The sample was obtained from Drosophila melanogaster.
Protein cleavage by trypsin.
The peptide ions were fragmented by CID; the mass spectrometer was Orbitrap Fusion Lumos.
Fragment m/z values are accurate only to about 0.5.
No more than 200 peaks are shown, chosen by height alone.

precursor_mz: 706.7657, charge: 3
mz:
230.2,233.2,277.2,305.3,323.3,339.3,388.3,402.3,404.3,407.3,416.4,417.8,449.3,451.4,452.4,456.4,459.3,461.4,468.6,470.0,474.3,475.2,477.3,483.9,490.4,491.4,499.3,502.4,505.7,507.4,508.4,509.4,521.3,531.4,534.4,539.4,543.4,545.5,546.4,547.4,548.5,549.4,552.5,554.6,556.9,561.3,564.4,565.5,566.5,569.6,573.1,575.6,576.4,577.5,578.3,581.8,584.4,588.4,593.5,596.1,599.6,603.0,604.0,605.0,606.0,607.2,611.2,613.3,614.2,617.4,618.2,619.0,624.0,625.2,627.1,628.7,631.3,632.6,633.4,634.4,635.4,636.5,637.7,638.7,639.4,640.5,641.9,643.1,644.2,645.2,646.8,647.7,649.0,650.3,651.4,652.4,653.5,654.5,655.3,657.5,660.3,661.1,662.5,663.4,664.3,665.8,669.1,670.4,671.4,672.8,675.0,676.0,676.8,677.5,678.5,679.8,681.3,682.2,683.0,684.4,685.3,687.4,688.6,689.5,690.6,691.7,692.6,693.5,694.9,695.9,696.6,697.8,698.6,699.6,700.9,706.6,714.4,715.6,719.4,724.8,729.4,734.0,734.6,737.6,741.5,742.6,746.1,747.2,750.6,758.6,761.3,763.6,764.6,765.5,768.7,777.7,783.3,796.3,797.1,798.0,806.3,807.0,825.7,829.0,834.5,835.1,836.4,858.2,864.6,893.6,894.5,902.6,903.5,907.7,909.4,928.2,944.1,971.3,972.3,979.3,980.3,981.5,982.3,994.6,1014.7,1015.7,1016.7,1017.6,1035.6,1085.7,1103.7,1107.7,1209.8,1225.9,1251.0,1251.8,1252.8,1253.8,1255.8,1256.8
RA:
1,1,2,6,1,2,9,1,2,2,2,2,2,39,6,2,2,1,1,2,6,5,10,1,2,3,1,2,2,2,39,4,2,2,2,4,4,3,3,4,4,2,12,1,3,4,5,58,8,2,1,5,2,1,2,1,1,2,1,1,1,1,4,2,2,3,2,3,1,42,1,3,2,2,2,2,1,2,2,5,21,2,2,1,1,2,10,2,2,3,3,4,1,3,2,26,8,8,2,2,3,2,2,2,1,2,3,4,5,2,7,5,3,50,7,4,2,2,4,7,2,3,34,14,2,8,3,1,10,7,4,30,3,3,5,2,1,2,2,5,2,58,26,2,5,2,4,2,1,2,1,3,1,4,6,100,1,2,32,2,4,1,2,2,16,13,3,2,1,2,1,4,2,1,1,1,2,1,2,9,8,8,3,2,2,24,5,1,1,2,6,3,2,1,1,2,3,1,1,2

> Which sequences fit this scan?
[TMTpro]-GLTPTGALPLGALSGGK[TMTpro]
Assignment confidence: 99%

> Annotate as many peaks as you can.
- 451.4: y1
- 452.4: y1 isotope
- 491.4: y2-NH3
- 508.4: y2
- 509.4: y2 isotope
- 552.5: y9++
- 565.5: y3
- 566.5: y3 isotope
- 634.4: y4-H2O
- 635.4: y4-NH3 or y11-H2O++
- 641.9: b11++
- 652.4: y4
- 653.5: y4 isotope
- 677.5: b12++
- 734.0: b13++
- 765.5: y5
- 777.7: b14++
- 797.1: b15-H2O++
- 834.5: b16++
- 893.6: y7
- 894.5: y7 isotope
- 902.6: b7
- 903.5: b7 isotope
- 1015.7: b8
- 1016.7: b8 isotope
- 1103.7: y9

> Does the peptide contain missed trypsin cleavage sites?
Missed cleavages: none.

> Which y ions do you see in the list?
y1, y2, y3, y4, y5, y7 and y9.

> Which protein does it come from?
Serine/threonine-protein phosphatase 2B catalytic subunit 2 (Pp2B-14D, Q27889), residues 493 to 509 (other genes whose proteins hold it: 1).